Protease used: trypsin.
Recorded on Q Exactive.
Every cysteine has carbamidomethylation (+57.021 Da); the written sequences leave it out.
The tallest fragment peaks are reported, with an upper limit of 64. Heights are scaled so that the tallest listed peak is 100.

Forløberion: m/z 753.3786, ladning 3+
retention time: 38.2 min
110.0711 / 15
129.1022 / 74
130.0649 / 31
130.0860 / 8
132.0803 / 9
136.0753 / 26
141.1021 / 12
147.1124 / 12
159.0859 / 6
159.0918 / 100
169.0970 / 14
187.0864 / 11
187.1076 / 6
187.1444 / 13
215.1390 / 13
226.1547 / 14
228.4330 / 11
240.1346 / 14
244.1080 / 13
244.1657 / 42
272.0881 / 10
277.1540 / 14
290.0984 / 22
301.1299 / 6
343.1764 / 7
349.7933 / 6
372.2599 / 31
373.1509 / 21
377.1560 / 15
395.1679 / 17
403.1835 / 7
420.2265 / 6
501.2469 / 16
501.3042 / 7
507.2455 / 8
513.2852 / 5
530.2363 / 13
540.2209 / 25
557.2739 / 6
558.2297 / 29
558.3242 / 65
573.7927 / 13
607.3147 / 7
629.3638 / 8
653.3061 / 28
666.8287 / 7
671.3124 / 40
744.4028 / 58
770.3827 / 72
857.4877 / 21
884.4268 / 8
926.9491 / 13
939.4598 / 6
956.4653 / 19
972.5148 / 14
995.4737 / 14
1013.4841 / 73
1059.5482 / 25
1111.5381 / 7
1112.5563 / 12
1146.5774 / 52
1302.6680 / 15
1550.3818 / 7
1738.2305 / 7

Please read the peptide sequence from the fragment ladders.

Precursor neutral mass is 2257.114 Da (m/z 753.3786, charge state 3+).

Starting from water plus a proton (19.018), the y series reads from the C-terminus:
y1 147.1124: +128.0946 = K
y2 244.1657: +97.0533 = P
y3 372.2599: +128.0942 = K
y4 501.3042: +129.0443 = E
y5 558.3242: +57.0200 = G
y6 744.4028: +186.0786 = W
y7 857.4877: +113.0849 = L/I
y8 972.5148: +115.0271 = D
y9 1059.5482: +87.0334 = S
y10 1146.5774: +87.0292 = S
y ion 1302.6680: +156.0906 = perhaps R, or G + V (order unknown)
Whole peptide (MH+) minus the last y ion: 955.45 = a gap, left open

The b series goes from the N-terminus, and its starting value is a proton (1.007):
b ion 395.1679: +394.1606 = a gap, left open
b ion 558.2297: +163.0618 = Y
b ion 671.3124: +113.0827 = L/I
b ion 770.3827: +99.0703 = V
b ion 956.4653: +186.0826 = W
b ion 1013.4841: +57.0188 = G
b ion 1112.5563: +99.0722 = V

So far the sequence reads <gap 394.1606>YLVWGVSSDLWGEKPK, with masses in place of the unread parts. Mass does not tell L from I, so L stands for either.

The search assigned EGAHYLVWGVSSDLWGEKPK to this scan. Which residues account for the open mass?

EGAH weighs 394.160, for the gap of 394.1606.
The peptide's calculated mass is 2257.117 Da.

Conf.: 0.99
Fragment ions: 110.0711 (imm. H), 129.1022 (y1-H2O), 130.0860 (y1-NH3), 136.0753 (imm. Y), 147.1124 (y1), 159.0918 (imm. W), 169.0970 (internal VS-H2O), 187.1076 (internal VS), 226.1547 (y2-H2O), 244.1080 (internal WG), 244.1657 (y2), 272.0881 (internal SSD-H2O), 277.1540 (internal YL), 290.0984 (internal SSD), 301.1299 (internal HY), 343.1764 (internal VWG), 372.2599 (y3), 373.1509 (internal WGE), 377.1560 (b4-H2O), 395.1679 (b4), 403.1835 (internal SSDL), 501.2469 (internal WGEK), 501.3042 (y4), 507.2455 (b9 2+), 513.2852 (internal HYLV), 530.2363 (a5), 540.2209 (b5-H2O), 558.2297 (b5), 558.3242 (y5), 573.7927 (y10 2+), 653.3061 (b6-H2O), 671.3124 (b6), 744.4028 (y6), 770.3827 (b7), 857.4877 (y7), 956.4653 (b8), 972.5148 (y8), 995.4737 (b9-H2O), 1013.4841 (b9), 1059.5482 (y9), 1112.5563 (b10), 1146.5774 (y10), 1302.6680 (y12)